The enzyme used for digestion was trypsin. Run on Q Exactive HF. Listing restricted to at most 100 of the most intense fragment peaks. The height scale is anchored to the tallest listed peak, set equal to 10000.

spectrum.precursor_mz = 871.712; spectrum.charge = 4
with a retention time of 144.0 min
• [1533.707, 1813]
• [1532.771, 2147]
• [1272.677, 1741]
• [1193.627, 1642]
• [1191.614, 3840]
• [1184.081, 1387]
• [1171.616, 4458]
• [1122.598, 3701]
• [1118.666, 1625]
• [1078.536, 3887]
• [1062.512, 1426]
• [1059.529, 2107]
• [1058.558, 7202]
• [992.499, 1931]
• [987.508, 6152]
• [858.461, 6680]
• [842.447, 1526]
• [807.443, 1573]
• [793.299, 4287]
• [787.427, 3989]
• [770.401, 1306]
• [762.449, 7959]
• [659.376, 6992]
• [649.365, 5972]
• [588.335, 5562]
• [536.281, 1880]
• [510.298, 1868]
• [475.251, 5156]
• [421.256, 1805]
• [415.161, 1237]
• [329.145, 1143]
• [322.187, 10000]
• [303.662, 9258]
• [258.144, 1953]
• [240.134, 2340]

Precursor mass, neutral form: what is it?
3482.819 Da [(m/z − 1.00728) × 4].

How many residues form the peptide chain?
Residue count: 31.

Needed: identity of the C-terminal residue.
Lysine [K].

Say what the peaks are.
b3 at 322.19 | b7 at 762.45 | y10 at 1058.56 | y6 at 659.38 | y8 at 858.46 | y9 at 987.51 | b6 at 649.37 | y5 at 588.34 | y4 at 475.25 | y11 at 1171.62 | y7 at 787.43 | y14 at 1532.77 | y2-H2O at 258.14 | b5 at 536.28 | b9²⁺ at 510.30 | b4 at 421.26 | y12 at 1272.68 | b10 at 1118.67 | y7-NH3 at 770.40 | internal EAQ at 329.15

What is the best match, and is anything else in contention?
AHIVDLIKEVTGVDFWKEMTLAEAQALAQEK
Estimated confidence: 0.99

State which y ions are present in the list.
y4, y5, y6, y7, y8, y9, y10, y11, y12 and y14.

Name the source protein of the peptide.
Lysine--tRNA ligase (lysS, Q8DUW8), residues 321 to 351.

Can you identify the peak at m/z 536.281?
You are looking at b5 at m/z 536.281, which corresponds to the first 5 residues (AHIVD), charge 1+.

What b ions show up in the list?
b3, b4, b5, b6, b7, b9 and b10.